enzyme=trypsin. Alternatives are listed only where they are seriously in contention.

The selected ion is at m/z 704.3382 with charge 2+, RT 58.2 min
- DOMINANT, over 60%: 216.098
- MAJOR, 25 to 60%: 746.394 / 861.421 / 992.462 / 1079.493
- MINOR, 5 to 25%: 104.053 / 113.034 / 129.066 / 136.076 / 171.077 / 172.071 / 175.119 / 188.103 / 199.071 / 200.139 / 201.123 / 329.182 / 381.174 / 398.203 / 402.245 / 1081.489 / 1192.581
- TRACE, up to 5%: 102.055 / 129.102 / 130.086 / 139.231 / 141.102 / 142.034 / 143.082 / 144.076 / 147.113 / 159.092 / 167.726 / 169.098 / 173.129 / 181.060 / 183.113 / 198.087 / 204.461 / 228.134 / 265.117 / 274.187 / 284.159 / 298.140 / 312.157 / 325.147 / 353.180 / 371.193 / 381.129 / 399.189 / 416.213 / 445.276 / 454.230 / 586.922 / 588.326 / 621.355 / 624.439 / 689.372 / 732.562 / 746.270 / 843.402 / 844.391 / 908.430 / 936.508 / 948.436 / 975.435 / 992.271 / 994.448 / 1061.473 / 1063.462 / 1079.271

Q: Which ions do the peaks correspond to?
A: 216.098 b2, 861.421 y7, 1079.493 y9, 746.394 y6, 992.462 y8, 329.182 b3, 175.119 y1, 1192.581 y10, 104.053 imm. M, 188.103 a2, 398.203 b4-H2O, 199.071 b2-NH3, 402.245 y3, 200.139 internal NL-CO, 201.123 internal LS, 588.326 y4, 274.187 y2, 844.391 y7-NH3, 843.402 y7-H2O, 399.189 b4-NH3, 689.372 y5, 416.213 b4, 228.134 internal NL, 173.129 internal LS-CO, 1061.473 y9-H2O, 312.157 b3-NH3, 183.113 internal LS-H2O, 198.087 b2-H2O, 975.435 y8-NH3, 159.092 imm. W

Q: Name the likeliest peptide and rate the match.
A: TNLSMN(+0.98)GTWQVR 0.99

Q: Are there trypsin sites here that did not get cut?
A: Missed sites: 0.

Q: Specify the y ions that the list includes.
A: y1, y2, y3, y4, y5, y6, y7, y8, y9 and y10.

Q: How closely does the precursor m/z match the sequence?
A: The m/z calculates to 704.3379, so the error is +0.4 ppm.